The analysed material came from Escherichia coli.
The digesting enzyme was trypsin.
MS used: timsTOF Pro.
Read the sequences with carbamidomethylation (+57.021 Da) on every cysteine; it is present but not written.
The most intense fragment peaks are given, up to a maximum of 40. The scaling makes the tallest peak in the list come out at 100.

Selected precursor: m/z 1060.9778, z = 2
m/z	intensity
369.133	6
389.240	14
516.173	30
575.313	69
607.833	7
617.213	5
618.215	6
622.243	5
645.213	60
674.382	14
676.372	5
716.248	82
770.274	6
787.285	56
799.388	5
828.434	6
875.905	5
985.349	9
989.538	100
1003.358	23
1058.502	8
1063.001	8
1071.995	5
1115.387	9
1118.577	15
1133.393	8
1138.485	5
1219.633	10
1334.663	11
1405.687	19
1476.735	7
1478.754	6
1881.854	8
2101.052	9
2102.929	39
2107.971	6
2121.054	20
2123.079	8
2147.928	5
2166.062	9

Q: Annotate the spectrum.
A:
389.24  y(3) +LEK
575.31  y(4) +W
674.38  y(5) +V
989.54  y(8) +PFA
1118.58  y(9) +E
1219.63  y(10) +T
1334.66  y(11) +D
1405.69  y(12) +A
1476.74  y(13) +A
1881.85  y(16) +EM[Oxidation]E
369.13  b(3) +[Gln->pyro-Glu]-QQE
516.17  b(4) +M[Oxidation]
645.21  b(5) +E
716.25  b(6) +A
787.29  b(7) +A
1003.36  b(9) +DT
985.35  b(9)-18
1115.39  b(10)-17

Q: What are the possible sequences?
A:
1. [Gln->pyro-Glu]-QQEM[Oxidation]EAADTEPFAVWLEK (confident)